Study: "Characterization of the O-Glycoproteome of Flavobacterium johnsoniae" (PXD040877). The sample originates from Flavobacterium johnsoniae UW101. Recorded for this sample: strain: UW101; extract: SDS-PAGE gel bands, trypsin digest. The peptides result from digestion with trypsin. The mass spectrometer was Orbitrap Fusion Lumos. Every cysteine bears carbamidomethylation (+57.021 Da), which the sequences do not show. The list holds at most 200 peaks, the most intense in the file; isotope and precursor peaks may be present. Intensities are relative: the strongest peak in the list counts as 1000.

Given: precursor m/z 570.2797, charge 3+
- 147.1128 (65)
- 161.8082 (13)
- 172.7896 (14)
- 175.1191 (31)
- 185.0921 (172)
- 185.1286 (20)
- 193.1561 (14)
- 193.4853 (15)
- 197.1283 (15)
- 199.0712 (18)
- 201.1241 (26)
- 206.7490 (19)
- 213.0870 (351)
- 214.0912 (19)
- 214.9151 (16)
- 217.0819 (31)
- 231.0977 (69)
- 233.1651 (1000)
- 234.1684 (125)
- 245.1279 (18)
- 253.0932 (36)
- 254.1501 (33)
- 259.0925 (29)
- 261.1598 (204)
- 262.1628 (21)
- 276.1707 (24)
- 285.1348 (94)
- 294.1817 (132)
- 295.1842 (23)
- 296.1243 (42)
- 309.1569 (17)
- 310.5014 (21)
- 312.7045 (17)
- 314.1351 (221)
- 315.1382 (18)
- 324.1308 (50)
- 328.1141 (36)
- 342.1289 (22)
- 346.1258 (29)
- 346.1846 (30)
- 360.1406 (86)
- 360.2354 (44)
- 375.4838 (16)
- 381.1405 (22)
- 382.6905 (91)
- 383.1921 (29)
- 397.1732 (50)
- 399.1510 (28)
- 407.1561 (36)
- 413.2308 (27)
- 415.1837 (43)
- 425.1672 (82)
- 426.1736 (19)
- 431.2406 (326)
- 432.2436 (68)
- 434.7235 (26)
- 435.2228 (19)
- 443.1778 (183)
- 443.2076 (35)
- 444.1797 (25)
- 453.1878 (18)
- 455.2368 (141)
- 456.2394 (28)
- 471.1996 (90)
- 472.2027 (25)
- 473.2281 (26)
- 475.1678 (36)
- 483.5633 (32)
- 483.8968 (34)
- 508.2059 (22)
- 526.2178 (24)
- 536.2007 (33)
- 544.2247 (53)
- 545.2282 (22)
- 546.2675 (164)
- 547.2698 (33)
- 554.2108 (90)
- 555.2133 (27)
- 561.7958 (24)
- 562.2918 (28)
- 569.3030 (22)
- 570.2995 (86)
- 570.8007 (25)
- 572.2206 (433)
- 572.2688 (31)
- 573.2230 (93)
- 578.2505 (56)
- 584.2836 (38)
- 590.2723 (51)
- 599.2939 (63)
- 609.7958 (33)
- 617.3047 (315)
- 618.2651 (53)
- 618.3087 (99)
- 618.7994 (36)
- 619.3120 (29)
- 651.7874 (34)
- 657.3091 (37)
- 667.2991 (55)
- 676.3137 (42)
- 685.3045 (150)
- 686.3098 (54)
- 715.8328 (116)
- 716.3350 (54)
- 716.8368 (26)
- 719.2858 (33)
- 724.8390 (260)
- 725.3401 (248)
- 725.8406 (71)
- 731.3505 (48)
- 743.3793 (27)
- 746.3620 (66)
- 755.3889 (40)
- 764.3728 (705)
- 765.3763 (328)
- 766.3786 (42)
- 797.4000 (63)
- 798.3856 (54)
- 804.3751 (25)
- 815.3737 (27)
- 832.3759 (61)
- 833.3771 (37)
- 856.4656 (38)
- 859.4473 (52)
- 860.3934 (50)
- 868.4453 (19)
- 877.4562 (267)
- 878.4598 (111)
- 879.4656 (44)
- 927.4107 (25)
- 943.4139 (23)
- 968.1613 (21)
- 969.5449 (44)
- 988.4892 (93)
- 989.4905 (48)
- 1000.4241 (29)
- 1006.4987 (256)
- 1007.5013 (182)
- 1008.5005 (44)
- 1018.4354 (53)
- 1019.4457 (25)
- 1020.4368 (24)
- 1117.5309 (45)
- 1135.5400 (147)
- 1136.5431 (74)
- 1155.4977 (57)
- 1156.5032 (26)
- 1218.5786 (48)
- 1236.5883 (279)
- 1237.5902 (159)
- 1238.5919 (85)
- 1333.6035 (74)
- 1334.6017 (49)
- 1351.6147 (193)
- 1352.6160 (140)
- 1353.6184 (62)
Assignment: IFPDTEEIFADHFK (99%)
Mods: none | Calculated mass: 1707.8144 Da | Explained intensity: 80% | Bond coverage: 12 of 13 | Protein match: VWFA domain-containing protein (Fjoh_2058, A5FI82) | Protein positions: 991-1004 | Observed mass: 1707.817 Da | Residues the ladder does not order: I1-F2
Annotated peaks: y1 +K 147.1128, y2 +F 294.1817, y3 +H 431.2406, y4 +D 546.2675, y5 +A 617.3047, y5^2 309.1569, y6 +F 764.3728, y6^2 382.6905, y7 +I 877.4562, y8 +E 1006.4987, y9 +E 1135.5400, y10 +T 1236.5883, y10^2 618.7994, y11 +D 1351.6147, y11^2 676.3137, y12^2 +P 724.8390, y12^3 483.5633, b2 +IF 261.1598, b7 832.3759, y2-H2O 276.1707, y3-H2O 413.2308, y5-H2O 599.2939, y6-H2O 746.3620, y7-H2O 859.4473, y8-H2O 988.4892, y9-H2O 1117.5309, y10-H2O 1218.5786, y10-H2O^2 609.7958, y11-H2O 1333.6035, y12-H2O^2 715.8328, a2 233.1651, a7 804.3751, int PD-CO 185.0921, int DT-H2O 199.0712, int PD 213.0870, int DT 217.0819, int TE 231.0977, int FP 245.1279, int DH 253.0932, int EE 259.0925, int HF 285.1348, int PDT-H2O 296.1243, int PDT 314.1351, int ADH 324.1308, int DTE-H2O 328.1141, int TEE-H2O 342.1289, int DTE 346.1258, int TEE 360.1406, int PDTE 443.1778, int FADH 471.1996, int TEEI 473.2281, int DTEE 475.1678, int PDTEE 572.2206, int PDTEEI 685.3045, int PD isotope 214.0912, a2 isotope 234.1684, b2 isotope 262.1628, y2 isotope 295.1842, int PDT isotope 315.1382, y6^2 isotope 383.1921, y3 isotope 432.2436, int PDTE isotope 444.1797, int FADH isotope 472.2027, y12^3 isotope 483.8968, y4 isotope 547.2698, int PDTEE isotope 573.2230, y5 isotope 618.3087, y5 2nd isotope 619.3120, int PDTEEI isotope 686.3098, y12-H2O^2 isotope 716.3350, y12-H2O^2 2nd isotope 716.8368, y12^2 isotope 725.3401, y12^2 2nd isotope 725.8406, y6 isotope 765.3763, y6 2nd isotope 766.3786, b7 isotope 833.3771, y7 isotope 878.4598, y7 2nd isotope 879.4656, y8-H2O isotope 989.4905, y8 isotope 1007.5013, y8 2nd isotope 1008.5005, y9 isotope 1136.5431, y10 isotope 1237.5902, y10 2nd isotope 1238.5919, y11-H2O isotope 1334.6017, y11 isotope 1352.6160, y11 2nd isotope 1353.6184